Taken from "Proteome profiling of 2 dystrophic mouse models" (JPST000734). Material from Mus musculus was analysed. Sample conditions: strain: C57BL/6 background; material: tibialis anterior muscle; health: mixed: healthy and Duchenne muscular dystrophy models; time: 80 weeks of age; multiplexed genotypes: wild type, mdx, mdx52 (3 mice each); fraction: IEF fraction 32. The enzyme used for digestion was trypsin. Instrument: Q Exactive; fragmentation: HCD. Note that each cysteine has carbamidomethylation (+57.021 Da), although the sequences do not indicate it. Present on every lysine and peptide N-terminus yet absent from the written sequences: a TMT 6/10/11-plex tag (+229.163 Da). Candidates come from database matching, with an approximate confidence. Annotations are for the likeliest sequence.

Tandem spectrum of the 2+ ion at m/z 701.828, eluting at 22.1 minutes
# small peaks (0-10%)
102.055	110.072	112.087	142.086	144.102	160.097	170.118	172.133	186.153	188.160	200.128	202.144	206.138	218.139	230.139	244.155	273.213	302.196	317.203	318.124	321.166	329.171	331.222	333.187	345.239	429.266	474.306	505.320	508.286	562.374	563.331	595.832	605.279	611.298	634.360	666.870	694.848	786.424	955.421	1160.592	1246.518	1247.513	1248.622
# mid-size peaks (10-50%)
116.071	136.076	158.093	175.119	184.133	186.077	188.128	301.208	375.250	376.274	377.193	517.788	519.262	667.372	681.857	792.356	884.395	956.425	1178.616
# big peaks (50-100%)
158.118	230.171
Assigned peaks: 175.119 y1 +R; 611.298 y4 +YIC; 884.395 y7 +SGE; 317.203 b1 +S; 519.262 b3 +SD; 792.356 b6 +SGE; 955.421 b7 +Y; 158.093 y1-NH3; 318.124 y2-NH3; 102.055 imm(E); 112.087 imm(R-NH3); 136.076 imm(Y); 230.171 intact tag
What it could be:
1. SSDSGEYICR (high, 99%)
Molecular formula: C54[13C]4H92N15[15N]O22S | Explained intensity: 27% | Protein: Titin (Ttn, A2ASS6) | Observed mass: 1401.641 Da